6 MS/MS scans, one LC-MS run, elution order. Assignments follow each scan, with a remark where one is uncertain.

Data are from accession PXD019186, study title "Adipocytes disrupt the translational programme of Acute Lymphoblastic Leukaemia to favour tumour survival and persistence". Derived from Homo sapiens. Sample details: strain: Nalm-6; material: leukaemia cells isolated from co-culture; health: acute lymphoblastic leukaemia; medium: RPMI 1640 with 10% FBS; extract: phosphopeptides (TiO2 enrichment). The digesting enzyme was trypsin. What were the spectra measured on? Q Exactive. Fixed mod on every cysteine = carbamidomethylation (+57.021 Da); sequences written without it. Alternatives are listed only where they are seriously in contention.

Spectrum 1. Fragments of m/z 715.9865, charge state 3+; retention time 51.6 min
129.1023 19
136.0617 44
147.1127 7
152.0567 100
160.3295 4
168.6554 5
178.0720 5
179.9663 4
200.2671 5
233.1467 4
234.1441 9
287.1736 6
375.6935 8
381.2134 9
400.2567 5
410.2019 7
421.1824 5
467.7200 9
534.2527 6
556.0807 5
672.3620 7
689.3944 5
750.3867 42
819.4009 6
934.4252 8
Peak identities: 147.1127 y_1+; 234.1441 y_2+; 381.2134 y_3+; 750.3867 y_7+; 375.6935 y_7++; 287.1736 b_3+; 400.2567 b_4+; 672.3620 b_7+; 129.1023 y_1-H2O+; 819.4009 y_8-H3PO4+; 410.2019 y_8-H3PO4++; 934.4252 y_9-H3PO4+; 467.7200 y_9-H3PO4++
Likeliest peptide: KASLQSGQEGAGDS(ph)PGSQFSK
Estimated confidence: 0.90
Modified residues: phosphorylation on S14
Precursor error: +0.1 ppm
Matched intensity: 42%
Protein: Forkhead box protein O1 (FOXO1, Q12778)

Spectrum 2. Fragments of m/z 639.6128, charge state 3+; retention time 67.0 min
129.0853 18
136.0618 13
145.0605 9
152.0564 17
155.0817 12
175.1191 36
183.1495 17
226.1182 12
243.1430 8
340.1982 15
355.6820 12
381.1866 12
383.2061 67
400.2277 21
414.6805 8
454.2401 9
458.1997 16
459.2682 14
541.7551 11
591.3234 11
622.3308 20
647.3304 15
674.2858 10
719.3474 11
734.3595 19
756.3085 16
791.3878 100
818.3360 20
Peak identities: 175.1191 y_1+; 459.2682 y_4+; 647.3304 y_6+; 734.3595 y_7+; 791.3878 y_8+; 145.0605 b_2+; 129.0853 y_2-NH3++; 818.3360 b_8-H3PO4+; 458.1997 b_9-H3PO4++
Likeliest peptide: SGSS(ph)MKEEPLGSGMNAVR
Estimated confidence: 0.40
Next best: SGS(ph)SMKEEPLGSGMNAVR, probability 0.40; S(ph)GSSMKEEPLGSGMNAVR, probability 0.10
The fragments leave the site open.
Protein: Transcription factor COE1 (EBF1, Q9UH73)

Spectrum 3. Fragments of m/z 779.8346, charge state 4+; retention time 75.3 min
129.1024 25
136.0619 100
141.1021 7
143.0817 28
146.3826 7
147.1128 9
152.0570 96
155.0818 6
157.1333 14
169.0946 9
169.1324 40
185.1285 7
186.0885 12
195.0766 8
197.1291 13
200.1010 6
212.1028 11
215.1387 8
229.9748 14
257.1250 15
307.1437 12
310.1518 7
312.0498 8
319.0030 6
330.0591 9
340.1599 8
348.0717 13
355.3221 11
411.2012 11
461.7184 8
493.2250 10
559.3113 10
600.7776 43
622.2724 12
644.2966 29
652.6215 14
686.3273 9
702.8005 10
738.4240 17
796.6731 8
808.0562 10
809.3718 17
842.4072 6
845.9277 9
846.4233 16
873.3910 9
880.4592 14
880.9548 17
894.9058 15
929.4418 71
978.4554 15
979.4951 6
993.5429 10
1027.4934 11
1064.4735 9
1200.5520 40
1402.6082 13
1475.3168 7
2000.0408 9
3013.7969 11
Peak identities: 147.1128 y_1+; 307.1437 y_2+; 493.2250 y_3+; 622.2724 y_4+; 1200.5520 y_10+; 600.7776 y_10++; 644.2966 y_11++; 1402.6082 y_12+; 873.3910 y_15++; 143.0817 b_2+; 200.1010 b_3+; 257.1250 b_4+; 129.1024 y_1-H2O+; 310.1518 b_5-H2O+; 411.2012 b_6-H2O+; 186.0885 int AGG
Likeliest peptide: AAGGATAGS(ph)RQPS(ph)VETLDSPTGSHVEWCK
Estimated confidence: 0.50
Next best: AAGGAT(ph)AGS(ph)RQPSVETLDSPTGSHVEWCK, probability 0.15; AAGGAT(ph)AGSRQPS(ph)VETLDSPTGSHVEWCK, probability 0.15
The fragments leave the site open.
Protein: Phosphatidylinositol-3-phosphate phosphatase MTMR1 (MTMR1, Q13613)

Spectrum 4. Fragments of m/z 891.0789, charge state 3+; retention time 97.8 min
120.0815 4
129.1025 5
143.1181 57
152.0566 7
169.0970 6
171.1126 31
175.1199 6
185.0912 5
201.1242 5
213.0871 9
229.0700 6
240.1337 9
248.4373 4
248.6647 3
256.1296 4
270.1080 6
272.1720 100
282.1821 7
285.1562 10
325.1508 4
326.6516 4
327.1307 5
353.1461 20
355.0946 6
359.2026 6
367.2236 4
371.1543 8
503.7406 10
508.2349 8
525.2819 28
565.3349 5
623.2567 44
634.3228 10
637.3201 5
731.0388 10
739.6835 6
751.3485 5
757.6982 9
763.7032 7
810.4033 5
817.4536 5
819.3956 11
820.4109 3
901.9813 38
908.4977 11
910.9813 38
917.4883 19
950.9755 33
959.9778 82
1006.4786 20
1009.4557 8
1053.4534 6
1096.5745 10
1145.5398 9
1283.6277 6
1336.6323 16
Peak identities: 175.1199 y_1+; 272.1720 y_2+; 623.2567 y_5+; 751.3485 y_6+; 1006.4786 y_9+; 503.7406 y_9++; 171.1126 b_2+; 285.1562 b_3+; 525.2819 y_5-H3PO4+; 908.4977 y_9-H3PO4+; 819.3956 y_16-H3PO4++; 959.9778 y_19-H3PO4++; 143.1181 a_2+; 169.0970 int PA; 185.0912 int PS; 201.1242 int LS; 213.0871 int PD; 256.1296 int GTP; 270.1080 int PDG; 282.1821 int PAL; 327.1307 int NPD; 371.1543 int PDGT; 120.0815 immonium F
Likeliest peptide: GLNPDGTPALSTLGGFS(ph)PASKPSS(ph)PR
Estimated confidence: 0.50
Next best: GLNPDGTPALSTLGGFS(ph)PASKPS(ph)SPR, probability 0.25
The fragments leave the site open.

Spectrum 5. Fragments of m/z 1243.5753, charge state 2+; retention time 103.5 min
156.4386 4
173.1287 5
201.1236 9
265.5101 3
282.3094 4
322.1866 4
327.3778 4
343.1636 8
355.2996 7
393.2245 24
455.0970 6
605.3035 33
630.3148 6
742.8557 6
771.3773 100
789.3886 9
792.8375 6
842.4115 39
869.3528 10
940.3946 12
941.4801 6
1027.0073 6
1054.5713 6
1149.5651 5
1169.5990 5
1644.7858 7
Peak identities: 322.1866 y_2+; 393.2245 y_3+; 605.3035 y_5+; 869.3528 y_7+; 940.3946 y_8+; 201.1236 b_2+; 630.3148 b_6+; 771.3773 y_7-H3PO4+; 842.4115 y_8-H3PO4+; 941.4801 y_9-H3PO4+; 1054.5713 y_10-H3PO4+; 1169.5990 y_11-H3PO4+; 173.1287 a_2+; 343.1636 int VQD
Likeliest peptide: SLVQDSLSTNSSDLVAPS(ph)PDAFR
Estimated confidence: 0.90
Modified residues: phosphorylation on S18
Precursor error: -0.5 ppm
Matched intensity: 80%
Protein: TP53-binding protein 1 (TP53BP1, Q12888)

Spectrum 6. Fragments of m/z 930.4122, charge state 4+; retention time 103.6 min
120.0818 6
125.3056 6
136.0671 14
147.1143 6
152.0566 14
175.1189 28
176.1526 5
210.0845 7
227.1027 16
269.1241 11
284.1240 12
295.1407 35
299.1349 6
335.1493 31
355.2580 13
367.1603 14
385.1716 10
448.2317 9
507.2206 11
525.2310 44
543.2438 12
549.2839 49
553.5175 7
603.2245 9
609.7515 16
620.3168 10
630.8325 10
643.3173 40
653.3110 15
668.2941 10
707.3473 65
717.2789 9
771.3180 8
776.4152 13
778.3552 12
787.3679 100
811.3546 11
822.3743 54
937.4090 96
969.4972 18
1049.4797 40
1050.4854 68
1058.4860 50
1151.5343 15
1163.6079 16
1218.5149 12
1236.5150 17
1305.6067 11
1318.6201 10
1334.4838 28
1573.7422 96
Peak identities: 175.1189 y_1+; 335.1493 y_2+; 448.2317 y_3+; 549.2839 y_4+; 620.3168 y_5+; 707.3473 y_6+; 822.3743 y_7+; 937.4090 y_8+; 1050.4854 y_9+; 1151.5343 y_10+; 1305.6067 y_12+; 653.3110 y_12++; 1573.7422 y_16+; 787.3679 y_16++; 1058.4860 y_22++; 1334.4838 b_13+; 778.3552 y_16-H2O++; 1049.4797 y_22-H2O++; 1236.5150 b_13-H3PO4+; 227.1027 int PE; 269.1241 int PGGG; 284.1240 int PEG; 385.1716 int PEGT; 543.2438 int PEGTSA
Likeliest peptide: LAS(ph)PS(ph)GSTSSGLEVVAPEGTSAPGGGPGTLDDSATICR
Estimated confidence: 0.15
Next best: LAS(ph)PSGS(ph)TSSGLEVVAPEGTSAPGGGPGTLDDSATICR, probability 0.10; LAS(ph)PSGSTS(ph)SGLEVVAPEGTSAPGGGPGTLDDSATICR, probability 0.10; LAS(ph)PSGSTSS(ph)GLEVVAPEGTSAPGGGPGTLDDSATICR, probability 0.10
The fragments leave the site open.